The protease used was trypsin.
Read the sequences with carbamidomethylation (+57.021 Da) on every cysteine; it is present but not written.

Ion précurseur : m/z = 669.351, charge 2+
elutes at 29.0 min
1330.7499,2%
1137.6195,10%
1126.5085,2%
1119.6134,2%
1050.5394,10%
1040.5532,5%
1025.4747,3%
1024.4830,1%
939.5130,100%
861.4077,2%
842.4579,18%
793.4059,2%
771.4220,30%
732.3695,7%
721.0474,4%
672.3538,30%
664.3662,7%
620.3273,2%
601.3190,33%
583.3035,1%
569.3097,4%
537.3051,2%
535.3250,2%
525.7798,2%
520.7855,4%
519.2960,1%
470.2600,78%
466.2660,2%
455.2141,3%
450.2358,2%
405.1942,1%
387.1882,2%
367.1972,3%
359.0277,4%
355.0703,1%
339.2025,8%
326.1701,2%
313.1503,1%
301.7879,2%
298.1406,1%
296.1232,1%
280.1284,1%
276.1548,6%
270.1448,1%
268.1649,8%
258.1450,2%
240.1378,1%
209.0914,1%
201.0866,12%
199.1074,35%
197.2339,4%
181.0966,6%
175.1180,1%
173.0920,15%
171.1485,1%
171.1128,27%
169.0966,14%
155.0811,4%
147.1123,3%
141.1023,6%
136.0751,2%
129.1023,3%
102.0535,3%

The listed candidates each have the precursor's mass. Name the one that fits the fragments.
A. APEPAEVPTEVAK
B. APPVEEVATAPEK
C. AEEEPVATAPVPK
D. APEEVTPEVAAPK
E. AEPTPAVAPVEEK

E
In terms of matched b and y ions, the counts are 5 for A, 4 for B, 4 for C, 5 for D and 15 for E.

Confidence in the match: confident, 99%
Peak identities:
939.5130  y9
470.2600  y9++
199.1074  int PT
601.3190  y5
771.4220  y7
672.3538  y6
171.1128  int AV
842.4579  y8
173.0920  a2
169.0966  int PA
201.0866  b2
1137.6195  y11
268.1649  int PAV
339.2025  int PAVA
276.1548  y2
141.1023  int PA-CO
181.0966  int PT-H2O
1040.5532  y10
569.3097  y11++
520.7855  y10++
102.0535  imm(E)
129.1023  y1-H2O
367.1972  int PTPA
455.2141  int PVEE
147.1123  y1
1119.6134  y11-H2O
535.3250  int PAVAPV
258.1450  y2-H2O
387.1882  y3-H2O
537.3051  int PTPAVA
326.1701  int PVE
466.2660  int PTPAV
280.1284  b3-H2O
298.1406  b3
583.3035  y5-H2O
405.1942  y3
270.1448  a3